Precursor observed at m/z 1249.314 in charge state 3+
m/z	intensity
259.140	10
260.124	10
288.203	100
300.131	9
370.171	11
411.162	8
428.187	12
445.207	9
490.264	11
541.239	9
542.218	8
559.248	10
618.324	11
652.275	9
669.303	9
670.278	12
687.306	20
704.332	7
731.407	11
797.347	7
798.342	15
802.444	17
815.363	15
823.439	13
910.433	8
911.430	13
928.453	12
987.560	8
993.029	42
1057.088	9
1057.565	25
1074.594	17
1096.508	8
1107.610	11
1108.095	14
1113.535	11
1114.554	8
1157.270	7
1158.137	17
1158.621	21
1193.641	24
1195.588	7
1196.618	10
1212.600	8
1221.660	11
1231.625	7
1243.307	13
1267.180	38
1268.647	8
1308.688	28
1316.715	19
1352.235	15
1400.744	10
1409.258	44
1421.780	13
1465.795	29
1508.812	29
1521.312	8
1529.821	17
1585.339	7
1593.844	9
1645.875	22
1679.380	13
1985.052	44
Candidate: SATQGNQQINAVFATTKPEIHSLSFSK[+58.0055]ALQSDLR (doubtful, 20%); SATQGNQQINAVFATTK[+58.0055]PEIHSLSFSKALQSDLR (doubtful, 15%)
These differ only in where the modification sits.
Measured neutral mass: 3744.920 Da
Fragment matches, taking the likeliest candidate: b3 (260.12); y2 (288.20); int(QGN) (300.13); b4-H2O (370.17); int(QGNQ) (428.19); b5 (445.21); y4 (490.26); b6-H2O (541.24); b6-NH3 (542.22); b6 (559.25); y5 (618.32); b7-H2O (669.30); b7-NH3 (670.28); b7 (687.31); y6 (731.41); b8-H2O (797.35); b8-NH3 (798.34); y7 (802.44); b8 (815.36); b9-H2O (910.43); b9-NH3 (911.43); b9 (928.45); y18++ (1057.57); b11-NH3 (1096.51); y19++ (1108.10); b11 (1113.54); y20++ (1158.62); b12-NH3 (1195.59); y32+++ (1196.62); b12 (1212.60); p-H2O+++ (1243.31); y23-NH3++ (1308.69); y25-H2O++ (1400.74); y27-H2O++ (1521.31); y28-H2O++ (1585.34)

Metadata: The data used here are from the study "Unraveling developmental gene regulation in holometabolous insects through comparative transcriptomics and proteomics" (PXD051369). Sample organism: Bombyx mori. The sample: material: whole animal; time: egg, freshly laid (white); stage: egg. Protease: trypsin. MS2 spectra: HCD, acquired on Orbitrap Exploris 480.